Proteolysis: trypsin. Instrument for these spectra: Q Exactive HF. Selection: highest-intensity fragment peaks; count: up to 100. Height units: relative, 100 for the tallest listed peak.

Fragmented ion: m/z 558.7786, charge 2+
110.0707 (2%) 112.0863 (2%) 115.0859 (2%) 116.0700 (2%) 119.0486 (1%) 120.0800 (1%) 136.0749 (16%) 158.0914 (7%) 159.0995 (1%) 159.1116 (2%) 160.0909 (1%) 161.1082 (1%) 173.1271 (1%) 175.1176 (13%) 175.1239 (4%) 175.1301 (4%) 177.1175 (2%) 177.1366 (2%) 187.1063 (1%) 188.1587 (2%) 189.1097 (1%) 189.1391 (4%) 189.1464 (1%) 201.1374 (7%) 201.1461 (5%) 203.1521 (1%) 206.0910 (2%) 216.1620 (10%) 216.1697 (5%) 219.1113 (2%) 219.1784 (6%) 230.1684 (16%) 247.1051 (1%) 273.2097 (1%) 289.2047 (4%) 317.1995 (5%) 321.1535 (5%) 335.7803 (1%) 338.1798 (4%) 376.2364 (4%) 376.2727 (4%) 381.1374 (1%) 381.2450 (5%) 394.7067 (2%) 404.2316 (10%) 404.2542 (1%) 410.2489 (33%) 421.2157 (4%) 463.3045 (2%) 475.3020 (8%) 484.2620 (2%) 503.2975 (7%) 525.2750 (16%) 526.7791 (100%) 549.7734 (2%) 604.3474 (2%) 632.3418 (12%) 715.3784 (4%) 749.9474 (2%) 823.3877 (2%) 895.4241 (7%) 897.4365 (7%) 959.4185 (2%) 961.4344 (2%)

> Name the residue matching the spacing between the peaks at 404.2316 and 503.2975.
A difference of 99.0659 is observed; it matches valine (V), residue mass 99.0684.

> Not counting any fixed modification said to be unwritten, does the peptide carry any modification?
Yes, the peptide is modified: a TMT 6/10/11-plex tag on the N-terminus and oxidation on M5.

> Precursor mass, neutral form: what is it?
From (m/z − 1.00728) × 2 we get 1115.543 Da.

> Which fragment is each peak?
y1 175.1176, y2 338.1798, b1 317.1995, b2 404.2316, b3 503.2975, b4 632.3418, y1-NH3 158.0914, y2-NH3 321.1535, y3-CH4SO 421.2157, b5-CH4SO 715.3784, a1 289.2047, a2 376.2364, a3 475.3020, a4 604.3474, precursor-CH4SO²⁺ 526.7791, precursor-H2O²⁺ 549.7734, imm. R-NH3 112.0863, imm. Y 136.0749, cleaved tag 230.1684

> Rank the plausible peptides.
(+229.16)-SSVEM(+15.99)YR, 99%

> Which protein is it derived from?
1-phosphatidylinositol 4,5-bisphosphate phosphodiesterase beta-1 (Plcb1, Q9Z1B3, Mus musculus), residues 344 to 350 (shared; other genes: 7).

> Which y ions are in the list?
y1 and y2.

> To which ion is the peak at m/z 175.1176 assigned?
What appears at m/z 175.1176 is y1, namely the last residue (R), charge 1+.

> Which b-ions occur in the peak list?
b1, b2, b3 and b4.